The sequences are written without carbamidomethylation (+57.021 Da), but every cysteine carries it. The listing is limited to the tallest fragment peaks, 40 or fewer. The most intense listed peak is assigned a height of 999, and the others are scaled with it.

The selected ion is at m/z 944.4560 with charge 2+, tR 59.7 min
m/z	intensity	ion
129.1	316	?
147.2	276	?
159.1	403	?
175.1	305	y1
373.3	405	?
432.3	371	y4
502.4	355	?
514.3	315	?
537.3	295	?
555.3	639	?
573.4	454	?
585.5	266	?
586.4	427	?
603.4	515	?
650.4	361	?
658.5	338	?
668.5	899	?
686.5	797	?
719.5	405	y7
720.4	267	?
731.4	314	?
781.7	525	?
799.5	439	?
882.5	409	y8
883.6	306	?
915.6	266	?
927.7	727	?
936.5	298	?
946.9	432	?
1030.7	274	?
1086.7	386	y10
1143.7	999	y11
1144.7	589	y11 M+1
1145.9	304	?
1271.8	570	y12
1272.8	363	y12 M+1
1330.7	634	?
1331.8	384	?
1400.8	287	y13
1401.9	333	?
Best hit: LTGSEEQGGFYSTVASVR - very likely
Modified residues: none; Formula: C81H126N22O30; Monoisotopic mass: 1886.9010 Da; Error: -1.9 ppm; Share of listed intensity explained: 27%; Bonds covered: 8 of 17; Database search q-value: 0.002; Source protein: K Homology domain-containing protein (TGME49_271250, S8F1K3); Residues: 399-416; Species: Toxoplasma gondii; Observed mass: 1886.897 Da

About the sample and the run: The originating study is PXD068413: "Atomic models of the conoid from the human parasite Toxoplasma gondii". The specimen is from Toxoplasma gondii. The digest was prepared with trypsin. Acquired on Orbitrap Eclipse. Fragment masses are of low resolution, good to about 0.5 m/z.